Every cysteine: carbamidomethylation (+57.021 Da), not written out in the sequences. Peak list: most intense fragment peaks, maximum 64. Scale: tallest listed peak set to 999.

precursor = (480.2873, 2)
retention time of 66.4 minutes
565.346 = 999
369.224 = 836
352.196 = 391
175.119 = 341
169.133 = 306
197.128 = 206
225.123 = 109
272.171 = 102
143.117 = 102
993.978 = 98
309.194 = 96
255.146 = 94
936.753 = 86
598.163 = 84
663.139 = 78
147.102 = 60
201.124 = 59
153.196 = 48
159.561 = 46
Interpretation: (pyro)-QLGLPVPPR
ID confidence: 99%
Monoisotopic mass: 958.5600 Da | Cleavages seen: 5 of 8 | Precursor neutral mass: 958.560 Da | Residues whose order the peaks leave open: Q1-L2, G3-L4, P5-V6
Annotated peaks:
ion	m/z
y1+	175.12
a2+	197.13
b2+	225.12
y2-NH3+	255.15
y2+	272.17
y3-NH3+	352.20
y3+	369.22
y5+	565.35

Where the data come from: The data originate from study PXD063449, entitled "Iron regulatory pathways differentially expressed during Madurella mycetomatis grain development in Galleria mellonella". Organism: Madurella mycetomatis. Sample details: strain: MM55; material: mycelia; treatment: iron limitation; time: 7 days; medium: iron-deplete yeast nitrogen base with glucose and glutamine, pH 6.5; extract: SDS lysate, FASP tryptic digest. Proteins were digested with trypsin. The instrument was Q Exactive, and the fragmentation method was HCD.